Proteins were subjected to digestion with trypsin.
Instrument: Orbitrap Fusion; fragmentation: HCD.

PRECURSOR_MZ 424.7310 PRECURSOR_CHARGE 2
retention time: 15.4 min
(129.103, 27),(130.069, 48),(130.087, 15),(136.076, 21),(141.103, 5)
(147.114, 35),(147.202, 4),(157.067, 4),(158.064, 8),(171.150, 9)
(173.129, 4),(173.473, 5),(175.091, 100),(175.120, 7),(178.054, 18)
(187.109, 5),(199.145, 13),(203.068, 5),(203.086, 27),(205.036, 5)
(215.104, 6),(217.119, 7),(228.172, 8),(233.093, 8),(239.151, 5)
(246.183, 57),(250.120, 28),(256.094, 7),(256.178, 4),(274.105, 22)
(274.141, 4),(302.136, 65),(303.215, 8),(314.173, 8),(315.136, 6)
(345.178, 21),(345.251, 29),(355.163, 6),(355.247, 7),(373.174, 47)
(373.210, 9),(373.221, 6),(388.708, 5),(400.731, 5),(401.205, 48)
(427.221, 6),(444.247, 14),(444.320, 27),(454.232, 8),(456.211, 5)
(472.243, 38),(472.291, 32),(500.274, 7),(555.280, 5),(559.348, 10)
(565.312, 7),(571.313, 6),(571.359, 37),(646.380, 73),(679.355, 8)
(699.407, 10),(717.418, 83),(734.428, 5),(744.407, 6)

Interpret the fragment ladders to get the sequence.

For precursor m/z 424.7310 and charge 2+: neutral mass 847.447 Da.

y ions read from the C-terminal end; the starting point is water plus a proton (19.018):
y1 147.114: +128.096 = K
y2 246.183: +99.069 = V
y3 345.251: +99.068 = V
y4 444.320: +99.069 = V
y5 559.348: +115.028 = D
y6 646.380: +87.032 = S
y7 717.418: +71.038 = A
The whole peptide (MH+) lies 131.04 above the last y ion, matching M

The sequence assigned to this spectrum is MASDVVVK, and its computed mass is 847.447 Da.

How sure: 0.99
Peak assignments:
147.114: y1
246.183: y2
345.251: y3
444.320: y4
559.348: y5
646.380: y6
717.418: y7
203.086: b2
129.103: y1-H2O
130.087: y1-NH3
228.172: y2-H2O
699.407: y7-H2O
175.091: a2
256.094: internal ASD-H2O
274.105: internal ASD
302.136: internal SDV
314.173: internal DVV
373.174: internal ASDV
401.205: internal SDVV